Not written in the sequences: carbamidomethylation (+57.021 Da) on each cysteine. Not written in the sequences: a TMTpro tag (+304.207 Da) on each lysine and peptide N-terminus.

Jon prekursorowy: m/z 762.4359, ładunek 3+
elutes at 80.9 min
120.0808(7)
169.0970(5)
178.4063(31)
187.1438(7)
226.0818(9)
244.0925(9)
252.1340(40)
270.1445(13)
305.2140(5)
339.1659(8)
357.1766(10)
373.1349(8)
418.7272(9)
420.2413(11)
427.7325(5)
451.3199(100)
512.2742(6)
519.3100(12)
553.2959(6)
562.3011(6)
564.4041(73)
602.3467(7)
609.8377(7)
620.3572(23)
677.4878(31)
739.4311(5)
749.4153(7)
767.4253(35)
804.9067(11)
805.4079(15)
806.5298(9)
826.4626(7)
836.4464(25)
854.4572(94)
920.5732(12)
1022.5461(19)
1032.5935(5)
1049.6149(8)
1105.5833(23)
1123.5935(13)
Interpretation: DVTFSPATIENELIK
Chance of being right: 99%
Modified residues: only the fixed ones
Mass error: +2.1 ppm
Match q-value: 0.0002
Protein match: Mesencephalic astrocyte-derived neurotrophic factor (MANF, P55145)
Protein positions: 48-62
Protein's organism: Homo sapiens
Neutral mass: 2284.286 Da
Explained peaks:
120.0808,Imm-F
169.0970,int(PA)
226.0818,int(EN-H2O)
244.0925,int(EN)
252.1340,int(PAT-H2O)
270.1445,int(PAT)
305.2140,whole tag
339.1659,int(IEN-H2O)
357.1766,int(IEN)
373.1349,int(ENE)
420.2413,b1
451.3199,y1
512.2742,int(PATIE)
519.3100,b2
564.4041,y2
602.3467,b3-H2O
620.3572,b3
677.4878,y3
739.4311,a4
749.4153,b4-H2O
767.4253,b4
806.5298,y4
826.4626,a5
836.4464,b5-H2O
854.4572,b5
920.5732,y5
1022.5461,b7
1032.5935,y6-NH3
1049.6149,y6
1105.5833,b8-H2O
1123.5935,b8

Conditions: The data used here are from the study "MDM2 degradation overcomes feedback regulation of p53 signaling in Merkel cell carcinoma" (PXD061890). The specimen is from Homo sapiens. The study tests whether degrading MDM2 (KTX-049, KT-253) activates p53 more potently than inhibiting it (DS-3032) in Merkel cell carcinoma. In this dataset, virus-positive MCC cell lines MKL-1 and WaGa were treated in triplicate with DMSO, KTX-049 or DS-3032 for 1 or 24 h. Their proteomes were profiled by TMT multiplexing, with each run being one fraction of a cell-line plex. The digest was prepared with trypsin. Instrument: Orbitrap Fusion Lumos; fragmentation: HCD.